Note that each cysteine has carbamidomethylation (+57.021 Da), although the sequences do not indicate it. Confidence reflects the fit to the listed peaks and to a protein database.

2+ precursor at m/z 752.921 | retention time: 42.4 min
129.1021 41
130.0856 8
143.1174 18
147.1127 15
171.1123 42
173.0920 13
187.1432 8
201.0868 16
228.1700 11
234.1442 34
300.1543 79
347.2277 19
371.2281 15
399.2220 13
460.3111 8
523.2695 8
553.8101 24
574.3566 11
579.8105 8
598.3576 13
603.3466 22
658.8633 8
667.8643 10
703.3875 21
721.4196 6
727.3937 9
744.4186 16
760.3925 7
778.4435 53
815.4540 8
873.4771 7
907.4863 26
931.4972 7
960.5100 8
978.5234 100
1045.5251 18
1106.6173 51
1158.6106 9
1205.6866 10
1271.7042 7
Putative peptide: VAEVKAEGFNLLSK
Reliability: firm
Formula: C68H113N17O21
Calculated monoisotopic mass: 1503.8297 Da
Matched intensity: 93%
Stretches of unproven order: none
Fragment assignments: {"y1": 147.1127, "y2": 234.1442, "y3": 347.2277, "y4": 460.3111, "y5": 574.3566, "y6": 721.4196, "y7": 778.4435, "y8": 907.4863, "y9": 978.5234, "y10": 1106.6173, "y10^2": 553.8101, "y11": 1205.6866, "y11^2": 603.3466, "y12^2": 667.8643, "y13^2": 703.3875, "b2": 171.1123, "b3": 300.1543, "b4": 399.2220, "b6": 598.3576, "b7": 727.3937, "b10": 1045.5251, "b10^2": 523.2695, "b11": 1158.6106, "b11^2": 579.8105, "b12": 1271.7042, "y1-18": 129.1021, "y1-17": 130.0856, "y9-18": 960.5100, "y12-18^2": 658.8633, "a2": 143.1174, "a4": 371.2281, "AE-28 internal": 173.0920, "AE internal": 201.0868, "VK internal": 228.1700}

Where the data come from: The sample was taken from Homo sapiens. The proteins underwent trypsin digestion. Spectra were acquired by HCD fragmentation.